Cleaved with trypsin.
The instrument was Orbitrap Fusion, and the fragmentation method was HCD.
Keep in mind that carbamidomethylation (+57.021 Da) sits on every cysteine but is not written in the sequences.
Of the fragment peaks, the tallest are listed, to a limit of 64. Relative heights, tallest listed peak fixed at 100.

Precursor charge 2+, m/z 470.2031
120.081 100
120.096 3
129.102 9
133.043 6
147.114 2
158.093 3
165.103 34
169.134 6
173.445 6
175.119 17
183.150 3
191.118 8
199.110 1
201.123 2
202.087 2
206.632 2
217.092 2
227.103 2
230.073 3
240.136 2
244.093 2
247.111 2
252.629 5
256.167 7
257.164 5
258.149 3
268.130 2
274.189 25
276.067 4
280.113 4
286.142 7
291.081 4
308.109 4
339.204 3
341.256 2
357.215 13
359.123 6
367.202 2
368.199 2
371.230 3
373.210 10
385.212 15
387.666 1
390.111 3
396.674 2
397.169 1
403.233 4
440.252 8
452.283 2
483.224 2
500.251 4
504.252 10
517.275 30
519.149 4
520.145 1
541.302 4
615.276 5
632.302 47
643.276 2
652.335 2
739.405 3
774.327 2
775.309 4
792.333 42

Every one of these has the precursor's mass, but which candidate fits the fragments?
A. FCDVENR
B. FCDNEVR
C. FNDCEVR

B = FCDNEVR.

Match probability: 99%
Peaks accounted for: F immonium (120.081); C(cam) immonium (133.043); y1-NH3 (158.093); y1 (175.119); int(NE) (244.093); y2-NH3 (257.164); y2 (274.189); int(CD) (276.067); a2 (280.113); b2 (308.109); int(DNE) (359.123); y6-H2O++ (387.666); int(CDN) (390.111); y6++ (396.674); y3 (403.233); y4-NH3 (500.251); y4 (517.275); int(CDNE) (519.149); b4-NH3 (520.145); y5-NH3 (615.276); y5 (632.302); y6-H2O (774.327); y6-NH3 (775.309); y6 (792.333)
Apparently also in the isolation window: KEVM[Oxidation]PAPTPAPEK (3+), giving y1 (147.114); b3 (357.215); y3 (373.210); b4 (504.252); y5 (541.302); y7 (739.405)